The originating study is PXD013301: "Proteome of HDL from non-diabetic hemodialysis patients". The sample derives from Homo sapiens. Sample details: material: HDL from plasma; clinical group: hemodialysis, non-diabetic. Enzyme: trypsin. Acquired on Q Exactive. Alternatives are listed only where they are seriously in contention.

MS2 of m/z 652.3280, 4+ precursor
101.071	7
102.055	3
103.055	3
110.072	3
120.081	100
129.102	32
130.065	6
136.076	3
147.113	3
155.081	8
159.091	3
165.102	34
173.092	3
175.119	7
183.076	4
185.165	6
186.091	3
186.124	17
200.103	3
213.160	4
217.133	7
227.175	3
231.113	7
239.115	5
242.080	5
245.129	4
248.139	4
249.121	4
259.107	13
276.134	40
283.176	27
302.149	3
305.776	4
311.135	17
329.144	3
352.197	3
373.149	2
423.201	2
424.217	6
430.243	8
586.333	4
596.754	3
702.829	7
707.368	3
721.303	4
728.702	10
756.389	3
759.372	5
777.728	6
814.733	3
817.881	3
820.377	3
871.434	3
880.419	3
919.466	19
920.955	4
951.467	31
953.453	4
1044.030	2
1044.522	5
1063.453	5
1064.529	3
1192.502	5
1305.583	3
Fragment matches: 175.119 y1+; 817.881 y12++; 951.467 y15++; 1044.030 y17++; 728.702 y18+++; 777.728 y19+++; 276.134 b2+; 423.201 b3+; 919.466 y15-CH4SO++; 259.107 b2-NH3+; 248.139 a2+; 155.081 internal PG; 186.124 internal GK; 217.133 internal FP-CO; 245.129 internal FP; 283.176 internal PGK; 302.149 internal FPG; 430.243 internal FPGK; 101.071 immonium Q; 102.055 immonium E; 120.081 immonium F; 136.076 immonium Y
Hits:
#1 FQFPGKPGIYTREELC[Carbamidomethyl]TM[Oxidation]FIR - fairly high, 90%
Modifications: carbamidomethylation on C16 and oxidation on M18
Formula: C119H180N30O32S2
Cleavages seen: 6 of 20
Protein match: Apolipoprotein B-100 (APOB, P04114)
Residues: 4202-4222
Organism: Homo sapiens
Observed mass: 2605.283 Da